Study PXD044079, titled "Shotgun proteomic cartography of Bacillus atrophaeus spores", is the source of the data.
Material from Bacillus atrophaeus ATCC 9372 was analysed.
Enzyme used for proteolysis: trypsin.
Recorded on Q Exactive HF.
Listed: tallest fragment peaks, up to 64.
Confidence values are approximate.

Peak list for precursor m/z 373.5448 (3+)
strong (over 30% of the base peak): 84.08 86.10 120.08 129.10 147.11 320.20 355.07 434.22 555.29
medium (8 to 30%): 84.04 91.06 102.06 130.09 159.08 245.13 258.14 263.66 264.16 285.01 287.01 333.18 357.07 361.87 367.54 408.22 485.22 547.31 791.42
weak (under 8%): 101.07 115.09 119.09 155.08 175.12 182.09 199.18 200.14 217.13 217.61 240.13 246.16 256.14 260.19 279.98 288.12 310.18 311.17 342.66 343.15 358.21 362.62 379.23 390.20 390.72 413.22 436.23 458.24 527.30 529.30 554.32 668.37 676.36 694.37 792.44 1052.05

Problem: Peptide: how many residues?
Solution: Number of residues: 10.

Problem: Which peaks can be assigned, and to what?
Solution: 147.11 [y1 +K], 333.18 [y3 +GE], 434.22 [y4 +T], 217.61 [y4^2], 547.31 [y5 +L], 694.37 [y6 +F], 791.42 [y7 +P], 129.10 [y1-H2O], 130.09 [y1-NH3], 258.14 [y2-H2O], 529.30 [y5-H2O], 676.36 [y6-H2O], 182.09 [b2-H2O], 310.18 [b3-H2O], 311.17 [b3-NH3], 408.22 [b4-NH3], 554.32 [b5-H2O], 555.29 [b5-NH3], 668.37 [b6-NH3], 101.07 [a1], 367.54 [p-H2O^3], 159.08 [internal-TG], 200.14 [internal-AK], 217.13 [internal-PF-CO], 245.13 [internal-PF], 288.12 [internal-TGE], 358.21 [internal-PFL], 84.04 [E-H2O immonium], 84.08 [K-NH3 immonium], 86.10 [L/I immonium], 102.06 [E immonium], 120.08 [F immonium]

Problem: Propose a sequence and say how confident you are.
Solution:
* QAKPFLTGEK (0.99)

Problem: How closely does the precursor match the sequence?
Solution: Referenced to the computed m/z of 373.5450, the error is -0.5 ppm.